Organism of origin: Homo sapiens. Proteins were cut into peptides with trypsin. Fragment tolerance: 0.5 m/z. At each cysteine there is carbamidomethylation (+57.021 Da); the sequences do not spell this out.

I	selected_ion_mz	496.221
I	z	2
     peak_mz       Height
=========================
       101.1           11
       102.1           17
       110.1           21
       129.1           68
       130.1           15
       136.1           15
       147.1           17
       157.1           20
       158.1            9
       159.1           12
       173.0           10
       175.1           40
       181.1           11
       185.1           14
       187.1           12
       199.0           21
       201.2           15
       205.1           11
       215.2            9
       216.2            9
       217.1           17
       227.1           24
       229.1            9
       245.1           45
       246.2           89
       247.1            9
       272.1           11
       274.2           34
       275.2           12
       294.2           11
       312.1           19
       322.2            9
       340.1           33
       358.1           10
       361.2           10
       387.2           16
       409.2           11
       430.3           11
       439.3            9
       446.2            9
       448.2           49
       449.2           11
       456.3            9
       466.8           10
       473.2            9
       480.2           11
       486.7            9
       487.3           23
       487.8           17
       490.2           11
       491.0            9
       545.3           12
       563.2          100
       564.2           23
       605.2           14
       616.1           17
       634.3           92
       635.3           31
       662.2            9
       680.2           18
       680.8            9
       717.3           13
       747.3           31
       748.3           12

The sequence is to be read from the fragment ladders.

Precursor m/z 496.221 at 2+ works out to 990.427 Da neutral mass.

Beginning at water plus a proton (19.018), read the y ions from the C-terminus:
y1 175.1: +156.1 = R
y2 246.2: +71.1 = A
y3 361.2: +115.0 = D
y4 448.2: +87.0 = S
y5 563.2: +115.0 = D
y6 634.3: +71.1 = A
y7 747.3: +113.0 = L/I
End of the y ladder to MH+: 244.1 = a gap that fits D + E, or F + P, or L/I + M, or M(+15.99) + P (order open)

Series: b; read from: N-terminus; start: a proton (1.007):
b2 245.1: +244.1 = a gap that fits D + E, or F + P, or L/I + M, or M(+15.99) + P (order open)
b3 358.1: +113.0 = L/I

Partial sequence: [gap 244.1]LADSDAR. L is written for L/I.

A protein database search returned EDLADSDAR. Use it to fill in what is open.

The gap of 244.1 is ED, calculated 244.070.
Calculated mass 990.425 Da; observed 990.427 Da.

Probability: 99%
Peak assignments:
- 102.1: a1
- 157.1: y1-H2O
- 175.1: y1
- 217.1: a2
- 227.1: b2-H2O
- 229.1: y2-NH3
- 245.1: b2
- 246.2: y2
- 340.1: b3-H2O
- 358.1: b3
- 361.2: y3
- 448.2: y4
- 449.2: y4 isotope
- 487.3: parent-H2O++
- 563.2: y5
- 564.2: y5 isotope
- 634.3: y6
- 635.3: y6 isotope
- 747.3: y7
- 748.3: y7 isotope